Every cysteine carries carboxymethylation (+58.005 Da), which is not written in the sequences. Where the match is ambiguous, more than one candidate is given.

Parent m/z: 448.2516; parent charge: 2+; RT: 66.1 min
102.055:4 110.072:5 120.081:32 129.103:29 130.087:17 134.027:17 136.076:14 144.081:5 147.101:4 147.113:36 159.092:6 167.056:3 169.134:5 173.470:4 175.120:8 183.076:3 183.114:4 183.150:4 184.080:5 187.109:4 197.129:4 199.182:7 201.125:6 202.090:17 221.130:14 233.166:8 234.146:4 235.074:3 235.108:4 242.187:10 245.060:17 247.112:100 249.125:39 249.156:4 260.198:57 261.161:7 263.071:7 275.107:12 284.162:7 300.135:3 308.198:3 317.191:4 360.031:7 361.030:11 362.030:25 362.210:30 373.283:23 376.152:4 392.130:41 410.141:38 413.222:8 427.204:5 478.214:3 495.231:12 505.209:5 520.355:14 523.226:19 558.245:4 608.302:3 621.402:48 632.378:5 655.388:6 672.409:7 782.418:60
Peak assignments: 147.113 (y1 +K) | 260.198 (y2 +L) | 373.283 (y3 +I) | 520.355 (y4 +F) | 621.402 (y5 +T) | 782.418 (y6 +C) | 275.107 (b2 +LC) | 376.152 (b3 +T) | 523.226 (b4 +F) | 129.103 (y1-H2O) | 130.087 (y1-NH3) | 242.187 (y2-H2O) | 505.209 (b4-H2O) | 247.112 (a2) | 495.231 (a4) | 221.130 (int TF-CO) | 233.166 (int FI-CO) | 235.074 (int CT-CO) | 245.060 (int CT-H2O) | 249.125 (int TF) | 261.161 (int FI) | 263.071 (int CT) | 362.210 (int TFI) | 392.130 (int CTF-H2O) | 410.141 (int CTF) | 120.081 (imm. F)
Interpretation: LCTFILK
Estimated confidence: confident
Modifications: only the fixed ones
Molecular formula: C42H70N8O11S
Monoisotopic mass: 894.4885 Da
Bonds covered: 6 of 6
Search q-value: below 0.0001
Protein match: Eukaryotic translation initiation factor 5 (Eif5, P59325)
Position in protein: 137-143
Precursor neutral mass: 894.489 Da

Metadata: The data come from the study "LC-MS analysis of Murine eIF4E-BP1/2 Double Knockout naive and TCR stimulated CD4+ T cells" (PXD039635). Sample origin: Mus musculus. Sorted naive CD4+ T cells lysed in RIPA, run into a stacking gel band, reduced, alkylated, trypsin digested; nanoLC (C18, 3 h gradient) on Orbitrap Fusion, HCD. The sample: material: CD4+ T cells. The protease used was trypsin. Mass spectrometer: Orbitrap Fusion.